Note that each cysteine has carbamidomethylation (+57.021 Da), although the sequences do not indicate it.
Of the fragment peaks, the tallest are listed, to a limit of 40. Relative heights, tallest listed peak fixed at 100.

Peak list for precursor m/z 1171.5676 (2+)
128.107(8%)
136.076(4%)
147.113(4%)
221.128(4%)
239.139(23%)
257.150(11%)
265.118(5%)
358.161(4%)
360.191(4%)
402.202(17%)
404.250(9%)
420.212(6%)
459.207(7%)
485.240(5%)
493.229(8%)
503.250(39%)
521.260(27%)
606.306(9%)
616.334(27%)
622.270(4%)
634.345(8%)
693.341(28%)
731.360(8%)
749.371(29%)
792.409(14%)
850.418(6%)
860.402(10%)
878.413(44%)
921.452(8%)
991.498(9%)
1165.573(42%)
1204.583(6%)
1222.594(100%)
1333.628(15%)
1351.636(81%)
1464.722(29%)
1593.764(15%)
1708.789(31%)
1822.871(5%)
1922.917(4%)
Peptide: (ac)-LTYTLDEIEGPFEVSSDGTVK
P(correct): 85%
Also possible: none of these - 15%
Mods: acetylation on the N-terminus; Share of listed intensity explained: 97%; Bonds covered: 15 of 20; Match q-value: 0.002; Measured neutral mass: 2341.121 Da
Ion assignments:
a1+: 128.107
Y immonium: 136.076
y1+: 147.113
b2-H2O+: 239.139
b2+: 257.150
int TY: 265.118
int LDE: 358.161
b3-H2O+: 402.202
y4+: 404.250
b3+: 420.212
int TLDE: 459.207
int YTLD: 493.229
b4-H2O+: 503.250
b4+: 521.260
y6+: 606.306
b5-H2O+: 616.334
b5+: 634.345
y7+: 693.341
b6-H2O+: 731.360
b6+: 749.371
y8+: 792.409
a7+: 850.418
b7-H2O+: 860.402
b7+: 878.413
y9+: 921.452
b8+: 991.498
y11+: 1165.573
y12-H2O+: 1204.583
y12+: 1222.594
y13-H2O+: 1333.628
y13+: 1351.636
y14+: 1464.722
y15+: 1593.764
y16+: 1708.789
y18+: 1922.917

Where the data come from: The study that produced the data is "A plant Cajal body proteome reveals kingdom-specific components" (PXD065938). Species: Nicotiana benthamiana. The sample: material: leaf nuclear fractions and isolated Cajal bodies; extract: fluorescence-activated sorted nuclei and particles, crosslink reversed; method: label-free, Orbitrap Exploris 480, top20 HCD; pooled peak list. The protease used was trypsin. These are deconvoluted peaks, so an ion of higher charge, the precursor included, can appear at its 1+ m/z.